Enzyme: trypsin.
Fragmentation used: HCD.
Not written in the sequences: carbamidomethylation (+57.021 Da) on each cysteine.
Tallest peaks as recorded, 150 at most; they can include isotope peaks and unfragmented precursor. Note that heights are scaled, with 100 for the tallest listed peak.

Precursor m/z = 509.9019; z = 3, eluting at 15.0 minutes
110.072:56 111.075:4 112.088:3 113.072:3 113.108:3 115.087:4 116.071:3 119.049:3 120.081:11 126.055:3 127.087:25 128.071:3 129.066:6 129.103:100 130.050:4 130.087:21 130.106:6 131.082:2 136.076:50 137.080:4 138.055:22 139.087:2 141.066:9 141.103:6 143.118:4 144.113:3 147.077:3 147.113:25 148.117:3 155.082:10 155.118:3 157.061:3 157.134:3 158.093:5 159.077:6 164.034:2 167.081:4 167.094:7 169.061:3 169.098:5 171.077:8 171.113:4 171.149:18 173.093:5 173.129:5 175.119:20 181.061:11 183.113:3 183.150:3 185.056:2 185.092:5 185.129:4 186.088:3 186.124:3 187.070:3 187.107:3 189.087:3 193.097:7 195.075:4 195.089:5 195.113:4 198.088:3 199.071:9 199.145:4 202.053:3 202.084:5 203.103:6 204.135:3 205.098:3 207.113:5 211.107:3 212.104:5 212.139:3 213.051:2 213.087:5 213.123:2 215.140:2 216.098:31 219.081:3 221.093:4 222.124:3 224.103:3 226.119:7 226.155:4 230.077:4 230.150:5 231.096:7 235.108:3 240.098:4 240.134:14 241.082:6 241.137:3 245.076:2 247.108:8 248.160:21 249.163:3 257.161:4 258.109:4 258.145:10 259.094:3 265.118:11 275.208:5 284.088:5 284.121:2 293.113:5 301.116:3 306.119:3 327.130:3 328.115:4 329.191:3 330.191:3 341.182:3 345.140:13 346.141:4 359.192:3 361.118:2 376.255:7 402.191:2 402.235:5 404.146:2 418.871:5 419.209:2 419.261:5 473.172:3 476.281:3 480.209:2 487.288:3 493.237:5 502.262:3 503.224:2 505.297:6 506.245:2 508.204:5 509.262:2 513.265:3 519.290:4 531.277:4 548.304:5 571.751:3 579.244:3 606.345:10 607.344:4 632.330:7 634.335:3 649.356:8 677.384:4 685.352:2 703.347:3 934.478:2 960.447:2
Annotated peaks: 147.113 y1, 248.160 y2, 419.261 y3, 548.304 y4, 649.356 y5, 216.098 b2, 345.140 b3, 508.204 b4, 579.244 b5, 129.103 y1-H2O, 130.087 y1-NH3, 230.150 y2-H2O, 116.071 y2-NH3²⁺, 402.235 y3-NH3, 531.277 y4-NH3, 632.330 y5-NH3, 198.088 b2-H2O, 199.071 b2-NH3, 327.130 b3-H2O, 328.115 b3-NH3, 480.209 a4, 301.116 int. AND, 136.076 imm(Y), 130.106 y1-H2O isotope, 137.080 imm(Y) isotope, 148.117 y1 isotope, 249.163 y2 isotope, 346.141 b3 isotope
Peptide: SQEYANDATEK[Carbamyl]TK (85%); alternatively another sequence or form (15%)
Mods: carbamylation on K11
Monoisotopic mass: 1526.6849 Da
Bonds covered: 9 of 12
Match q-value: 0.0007
Observed mass: 1526.684 Da